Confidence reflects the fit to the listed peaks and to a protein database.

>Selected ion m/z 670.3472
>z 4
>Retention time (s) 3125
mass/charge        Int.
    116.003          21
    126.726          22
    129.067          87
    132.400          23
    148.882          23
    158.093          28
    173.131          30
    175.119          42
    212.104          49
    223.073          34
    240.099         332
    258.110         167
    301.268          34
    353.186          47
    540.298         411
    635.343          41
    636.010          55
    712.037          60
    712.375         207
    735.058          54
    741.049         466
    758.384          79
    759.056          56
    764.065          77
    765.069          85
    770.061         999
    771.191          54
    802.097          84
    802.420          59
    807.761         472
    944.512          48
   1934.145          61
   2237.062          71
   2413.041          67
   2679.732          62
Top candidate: EQLSSETGLDMRVVQVWFQNRR (confidence 90%)
Elemental formula: C115H184N36O36S
Precursor error: +7.5 ppm
Matched intensity: 68%
Observed mass: 2677.360 Da
Stretches of unproven order: E1-Q2, E6-T7, G8-D10, M11-R21
Identified fragments:
158.093 y1-NH3
175.119 y1
240.099 b2-H2O
258.110 b2
353.186 b3-H2O
540.298 y12(3+)
635.343 y15(3+)
712.037 y17(3+)
741.049 y18(3+)
770.061 y19(3+)
807.761 y20(3+)

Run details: The biological source of the sample is Homo sapiens. The digesting enzyme was trypsin. Tandem mass spectra were obtained by HCD.